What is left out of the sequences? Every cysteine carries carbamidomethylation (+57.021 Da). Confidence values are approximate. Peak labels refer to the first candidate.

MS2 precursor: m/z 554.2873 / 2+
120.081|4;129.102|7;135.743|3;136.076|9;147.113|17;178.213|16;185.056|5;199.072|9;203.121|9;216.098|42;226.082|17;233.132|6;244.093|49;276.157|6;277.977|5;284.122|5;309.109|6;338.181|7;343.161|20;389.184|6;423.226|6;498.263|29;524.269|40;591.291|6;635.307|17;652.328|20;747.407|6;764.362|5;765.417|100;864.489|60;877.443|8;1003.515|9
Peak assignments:
120.08  Imm-F
129.10  y1-H2O
147.11  y1
216.10  a2
226.08  b2-H2O
244.09  b2
276.16  y2
343.16  b3
423.23  y3
524.27  y4
635.31  y5-NH3
652.33  y5
747.41  y6-H2O
765.42  y6
864.49  y7
Candidate: NEVLQTFEK 99%
Modified residues: none
Molecular formula: C49H78N12O17
Theoretical neutral mass: 1106.5608 Da
Precursor error: -0.7 ppm
Matched intensity: 74%
Bonds covered: 7 of 8
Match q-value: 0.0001
Organism: Trichoplusia ni

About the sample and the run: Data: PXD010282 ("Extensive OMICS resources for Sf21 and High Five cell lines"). Organisms in this study: Spodoptera frugiperda and Trichoplusia ni. Sample details: strain: High Five; material: cells; extract: tryptic peptides, high pH reversed-phase prefractionated; method: MaxQuant Andromeda peak list, HCD FTMS. The digesting enzyme was trypsin. Where isotope peaks gave a fragment's charge, it was converted to its singly charged m/z.